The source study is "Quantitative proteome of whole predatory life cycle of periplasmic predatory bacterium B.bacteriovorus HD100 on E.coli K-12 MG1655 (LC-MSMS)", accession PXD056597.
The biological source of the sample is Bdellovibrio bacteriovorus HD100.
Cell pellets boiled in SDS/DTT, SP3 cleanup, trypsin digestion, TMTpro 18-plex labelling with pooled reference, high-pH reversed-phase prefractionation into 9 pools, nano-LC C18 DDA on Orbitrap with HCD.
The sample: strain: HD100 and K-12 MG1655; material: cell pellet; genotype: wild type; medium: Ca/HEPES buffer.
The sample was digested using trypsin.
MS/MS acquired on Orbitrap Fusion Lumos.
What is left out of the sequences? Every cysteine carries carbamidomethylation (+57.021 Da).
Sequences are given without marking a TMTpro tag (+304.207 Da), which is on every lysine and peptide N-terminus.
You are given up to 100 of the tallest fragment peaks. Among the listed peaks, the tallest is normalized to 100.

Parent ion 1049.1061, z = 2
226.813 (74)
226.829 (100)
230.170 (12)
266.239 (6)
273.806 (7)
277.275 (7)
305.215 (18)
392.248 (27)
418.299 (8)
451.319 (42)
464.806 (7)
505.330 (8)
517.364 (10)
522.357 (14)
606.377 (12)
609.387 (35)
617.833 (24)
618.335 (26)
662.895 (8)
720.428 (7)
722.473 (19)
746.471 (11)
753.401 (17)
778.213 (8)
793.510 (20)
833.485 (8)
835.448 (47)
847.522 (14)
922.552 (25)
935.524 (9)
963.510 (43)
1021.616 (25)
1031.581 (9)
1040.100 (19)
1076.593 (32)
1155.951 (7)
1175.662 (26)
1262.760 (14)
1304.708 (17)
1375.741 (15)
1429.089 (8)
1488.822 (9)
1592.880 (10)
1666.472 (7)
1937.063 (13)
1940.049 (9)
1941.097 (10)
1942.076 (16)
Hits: {"SLTNDQIVEALSAK": "99%"}
Mods: only the fixed ones | Calculated monoisotopic mass: 2096.1974 Da | Mass error: +0.1 ppm | Matched intensity: 53% | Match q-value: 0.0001 | Species: Bdellovibrio bacteriovorus | Precursor neutral mass: 2096.198 Da
Fragment assignments: y1+ at 451.319; y2+ at 522.357; y3+ at 609.387; y4+ at 722.473; y5+ at 793.510; y6+ at 922.552; y7+ at 1021.616; y9+ at 1262.760; y12+ at 1592.880; b1+ at 392.248; b2+ at 505.330; b3+ at 606.377; b4+ at 720.428; b5+ at 835.448; b6+ at 963.510; b7+ at 1076.593; b8+ at 1175.662; b9+ at 1304.708; b10+ at 1375.741; b11+ at 1488.822; p-H2O++ at 1040.100; whole tag at 305.215